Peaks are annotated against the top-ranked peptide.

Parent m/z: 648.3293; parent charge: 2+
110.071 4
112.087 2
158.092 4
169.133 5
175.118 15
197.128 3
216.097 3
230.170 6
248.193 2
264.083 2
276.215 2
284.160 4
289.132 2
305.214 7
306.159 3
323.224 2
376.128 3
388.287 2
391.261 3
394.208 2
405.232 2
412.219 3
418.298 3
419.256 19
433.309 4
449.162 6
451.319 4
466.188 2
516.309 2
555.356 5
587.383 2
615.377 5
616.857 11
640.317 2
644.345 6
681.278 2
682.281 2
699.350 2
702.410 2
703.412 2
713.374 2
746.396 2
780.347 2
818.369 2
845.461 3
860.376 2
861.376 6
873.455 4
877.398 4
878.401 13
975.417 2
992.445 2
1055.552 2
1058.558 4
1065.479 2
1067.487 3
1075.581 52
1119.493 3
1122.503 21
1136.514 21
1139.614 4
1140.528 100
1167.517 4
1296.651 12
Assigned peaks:
ion	m/z
imm. R-NH3	112.087
y1-NH3	158.092
y1	175.118
y2-NH3	289.132
tag ion	305.214
y2	306.159
a1	391.261
b1	419.256
y3-NH3	449.162
y3	466.188
b2	516.309
a3	587.383
b3	615.377
y5	681.278
b4	702.410
y6	780.347
y7-NH3	860.376
y7	877.398
Match: [TMTpro]-NPVSQC[Carbamidomethyl]MR
Certainty: very strong
Not ruled out: none close
Modifications: a TMTpro tag on the N-terminus and carbamidomethylation on C6
Elemental formula: C46[13C]7H91N15[15N]2O16S2
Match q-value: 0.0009
Protein: TAR DNA-binding protein 43 (Tardbp, Q921F2)
Residues: 45-52
Residues whose order the peaks leave open: none

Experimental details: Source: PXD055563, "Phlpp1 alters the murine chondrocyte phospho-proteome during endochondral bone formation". The sample analysed here came from Mus musculus. Experimental condition: material: chondrocytes; extract: total protein (unenriched); fraction: 12. The protease here was trypsin. Spectrometer: Orbitrap Fusion Lumos.